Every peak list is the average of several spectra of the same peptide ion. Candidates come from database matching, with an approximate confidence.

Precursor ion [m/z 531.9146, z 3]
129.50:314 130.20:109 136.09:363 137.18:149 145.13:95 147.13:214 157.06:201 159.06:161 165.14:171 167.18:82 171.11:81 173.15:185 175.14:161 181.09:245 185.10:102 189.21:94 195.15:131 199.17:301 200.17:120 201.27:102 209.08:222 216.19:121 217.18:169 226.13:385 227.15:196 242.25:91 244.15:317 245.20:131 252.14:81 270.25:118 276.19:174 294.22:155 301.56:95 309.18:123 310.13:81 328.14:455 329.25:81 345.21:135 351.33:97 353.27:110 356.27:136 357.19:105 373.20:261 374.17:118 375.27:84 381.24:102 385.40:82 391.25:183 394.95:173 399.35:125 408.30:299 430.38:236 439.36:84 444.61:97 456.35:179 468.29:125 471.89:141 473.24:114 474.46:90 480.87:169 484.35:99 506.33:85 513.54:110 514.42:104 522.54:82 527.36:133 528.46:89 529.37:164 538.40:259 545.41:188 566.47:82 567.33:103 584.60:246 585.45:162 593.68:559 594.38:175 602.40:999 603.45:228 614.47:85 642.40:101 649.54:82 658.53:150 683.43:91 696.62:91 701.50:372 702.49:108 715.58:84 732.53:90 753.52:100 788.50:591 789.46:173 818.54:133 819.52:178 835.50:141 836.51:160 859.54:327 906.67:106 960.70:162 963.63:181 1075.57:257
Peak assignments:
  147.13 y1
  294.22 y2
  408.30 y3
  545.41 y4
  602.40 y5
  701.50 y6
  788.50 y7
  859.54 y8
  430.38 y8²⁺
  480.87 y9²⁺
  1075.57 y10
  538.40 y10²⁺
  244.15 b2
  391.25 b3
  593.68 b11²⁺
  130.20 y1-NH3
  527.36 y4-H2O
  683.43 y6-H2O
  226.13 b2-H2O
  373.20 b3-H2O
  216.19 a2
  394.95 y7²⁺ or b7-H2O²⁺
  603.45 y5 M+1
  702.49 y6 M+1
  789.46 y7 M+1
Top hit: ENFQDTASVGHNFK
Certainty: 0.99
Formula: C69H100N20O24; Calculated monoisotopic mass: 1592.7219 Da; Intensity explained: 40%; Bonds covered: 12 of 13; Order not shown by the fragments: E1-N2

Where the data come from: The sample material stems from Zea mays. The method of fragmentation was HCD. Expect fragment mass errors of up to 0.5 m/z.